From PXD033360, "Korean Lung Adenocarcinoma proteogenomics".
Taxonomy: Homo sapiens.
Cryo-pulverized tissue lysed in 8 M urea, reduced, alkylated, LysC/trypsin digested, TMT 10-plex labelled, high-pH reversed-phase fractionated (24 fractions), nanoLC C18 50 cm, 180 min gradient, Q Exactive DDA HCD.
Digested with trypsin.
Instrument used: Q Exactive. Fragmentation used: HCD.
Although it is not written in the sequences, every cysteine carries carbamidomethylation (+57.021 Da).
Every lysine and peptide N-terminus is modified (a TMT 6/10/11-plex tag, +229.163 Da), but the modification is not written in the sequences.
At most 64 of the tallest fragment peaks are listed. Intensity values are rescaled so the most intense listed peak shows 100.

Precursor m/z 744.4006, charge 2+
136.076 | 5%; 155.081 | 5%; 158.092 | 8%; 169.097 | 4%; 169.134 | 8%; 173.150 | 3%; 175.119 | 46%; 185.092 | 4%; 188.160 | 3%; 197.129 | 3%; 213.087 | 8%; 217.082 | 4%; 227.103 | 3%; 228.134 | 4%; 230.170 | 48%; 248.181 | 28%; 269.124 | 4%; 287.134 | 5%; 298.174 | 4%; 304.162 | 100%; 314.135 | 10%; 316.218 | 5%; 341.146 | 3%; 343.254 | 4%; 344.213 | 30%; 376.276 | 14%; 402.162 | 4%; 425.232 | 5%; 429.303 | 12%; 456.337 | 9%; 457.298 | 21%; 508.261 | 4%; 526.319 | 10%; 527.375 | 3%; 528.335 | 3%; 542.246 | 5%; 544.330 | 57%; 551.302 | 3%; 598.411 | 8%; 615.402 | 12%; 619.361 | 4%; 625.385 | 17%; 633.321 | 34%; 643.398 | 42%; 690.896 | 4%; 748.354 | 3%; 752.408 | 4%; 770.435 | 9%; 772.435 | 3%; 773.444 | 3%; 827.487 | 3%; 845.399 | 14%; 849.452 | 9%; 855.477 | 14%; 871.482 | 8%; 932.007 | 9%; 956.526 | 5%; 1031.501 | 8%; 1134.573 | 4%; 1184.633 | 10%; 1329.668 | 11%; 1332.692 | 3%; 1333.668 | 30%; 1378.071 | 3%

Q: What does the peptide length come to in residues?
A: Its length is 11 residues.

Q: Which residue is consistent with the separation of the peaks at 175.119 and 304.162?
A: That is a gap of 129.043, so it matches glutamate (E) (residue mass 129.043).

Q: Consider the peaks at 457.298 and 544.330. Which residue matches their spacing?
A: The spacing of 87.032 matches serine (S), whose residue mass is 87.032.

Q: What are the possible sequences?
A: NLSVPDTIDER - 99%

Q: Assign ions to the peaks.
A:
- y1, 175.119
- y2, 304.162
- y5, 633.321
- y6, 748.354
- y7, 845.399
- y9, 1031.501
- b1, 344.213
- b2, 457.298
- b3, 544.330
- b4, 643.398
- b6, 855.477
- b7, 956.526
- b9, 1184.633
- y1-NH3, 158.092
- y2-NH3, 287.134
- y3-NH3, 402.162
- b3-H2O, 526.319
- b4-H2O, 625.385
- a1, 316.218
- a2, 429.303
- a4, 615.402
- a6, 827.487
- int VP-CO, 169.134
- int PD-CO, 185.092
- int VP, 197.129
- int PD, 213.087
- int DT, 217.082
- int PDT, 314.135
- int PDTID, 542.246
- whole tag, 230.170

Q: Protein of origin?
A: Plastin-2 (LCP1, P13796), residues 168 to 178; the same sequence is also encoded elsewhere (other genes: 1).

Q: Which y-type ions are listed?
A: y1, y2, y5, y6, y7 and y9.